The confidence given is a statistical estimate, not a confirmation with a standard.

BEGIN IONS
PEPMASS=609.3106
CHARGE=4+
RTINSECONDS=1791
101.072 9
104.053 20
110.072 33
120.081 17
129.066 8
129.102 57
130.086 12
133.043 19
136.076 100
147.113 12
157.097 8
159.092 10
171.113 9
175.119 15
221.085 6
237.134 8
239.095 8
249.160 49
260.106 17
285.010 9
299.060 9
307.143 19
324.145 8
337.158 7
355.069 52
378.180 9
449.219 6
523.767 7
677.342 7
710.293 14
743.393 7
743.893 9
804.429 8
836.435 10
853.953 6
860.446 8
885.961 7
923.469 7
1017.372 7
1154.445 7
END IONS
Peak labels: y1+ = 175.12 | y5++ = 337.16 | y12++ = 743.39 | y14++ = 836.44 | y15++ = 885.96 | y17+++ = 677.34 | y8-CH4SO+ = 923.47 | y14-CH4SO++ = 804.43 | b14-H2O++ = 743.89 | a2+ = 249.16 | internal GA = 129.07 | internal LG = 171.11 | internal MQ = 260.11 | immonium Q = 101.07 | immonium M = 104.05 | immonium H = 110.07 | immonium Y = 136.08
Likeliest peptide: YLGAMQVADKKIEGEKHDM(+15.99)VR
Confidence: 90%
Next best: none found
Modifications: oxidation on M19; Theoretical neutral mass: 2433.2145 Da; Precursor error: -0.5 ppm; Backbone bonds with an ion: 6 of 20; From protein: Beta-catenin-like protein 1 (CTNNBL1, Q8WYA6); Precursor neutral mass: 2433.213 Da; Order not shown by the fragments: Y1-A4, M5-Q6, A8-D9, K10-K16, H17-V20

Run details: Sample origin: Homo sapiens. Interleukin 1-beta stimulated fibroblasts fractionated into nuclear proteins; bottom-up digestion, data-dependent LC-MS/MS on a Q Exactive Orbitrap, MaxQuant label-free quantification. Sample details: material: fibroblast cells; treatment: interleukin 1-beta; extract: nuclear protein fraction; method: data-dependent LC-MS/MS, Q Exactive, label-free. Proteolysis was carried out with trypsin. Fragmentation mode: HCD.